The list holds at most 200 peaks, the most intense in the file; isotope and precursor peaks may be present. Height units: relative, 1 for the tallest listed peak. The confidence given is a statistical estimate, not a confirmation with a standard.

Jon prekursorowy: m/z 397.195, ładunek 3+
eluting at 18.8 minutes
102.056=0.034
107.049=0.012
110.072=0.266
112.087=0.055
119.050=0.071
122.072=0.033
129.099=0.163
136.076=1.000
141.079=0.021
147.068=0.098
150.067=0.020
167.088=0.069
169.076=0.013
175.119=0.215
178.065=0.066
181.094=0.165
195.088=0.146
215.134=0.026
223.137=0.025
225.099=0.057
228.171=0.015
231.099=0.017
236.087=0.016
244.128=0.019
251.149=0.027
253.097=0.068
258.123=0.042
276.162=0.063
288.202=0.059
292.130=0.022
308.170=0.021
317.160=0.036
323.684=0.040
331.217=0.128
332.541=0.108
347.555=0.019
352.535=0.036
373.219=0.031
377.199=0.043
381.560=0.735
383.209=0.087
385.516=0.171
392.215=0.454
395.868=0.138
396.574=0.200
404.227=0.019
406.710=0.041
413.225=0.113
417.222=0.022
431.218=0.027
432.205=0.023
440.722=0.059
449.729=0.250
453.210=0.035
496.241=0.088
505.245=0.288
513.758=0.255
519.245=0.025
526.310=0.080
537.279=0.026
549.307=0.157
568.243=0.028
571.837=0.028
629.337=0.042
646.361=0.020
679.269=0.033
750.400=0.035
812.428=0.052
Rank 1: YQDHSLDRR
Reliability: almost certain
Alternatives: none
PTMs: none
Formula: C49H76N18O17
Matched intensity: 47%
Backbone bonds with an ion: 6 of 8
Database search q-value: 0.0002
Residues whose order the peaks leave open: S5-D7
Peak labels: 175.119 (y1); 331.217 (y2); 646.361 (y5); 323.684 (y5(2+)); 392.215 (y6(2+)); 449.729 (y7(2+)); 513.758 (y8(2+)); 292.130 (b2); 629.337 (y5-NH3); 383.209 (y6-H2O(2+)); 440.722 (y7-H2O(2+)); 505.245 (y8-NH3(2+)); 225.099 (int(HS)); 453.210 (int(DHSL)); 110.072 (Imm-H); 112.087 (Imm-R-NH3); 136.076 (Imm-Y)
Probably co-isolated: GHLESHLHTR [z=3] - 195.088 (b2); 308.170 (b3); 413.225 (y3); 526.310 (y4); 750.400 (y6)

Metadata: In terms of species, the sample is from Gallus gallus. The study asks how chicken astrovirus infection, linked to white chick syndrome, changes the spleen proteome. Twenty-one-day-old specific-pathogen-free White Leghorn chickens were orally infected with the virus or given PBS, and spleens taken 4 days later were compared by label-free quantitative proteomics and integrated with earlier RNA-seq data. Conditions of this sample: strain: specific-pathogen-free White Leghorn; material: spleen; time: 4 days post-infection. Protein digestion was performed with trypsin. Tandem mass spectra were obtained on Q Exactive.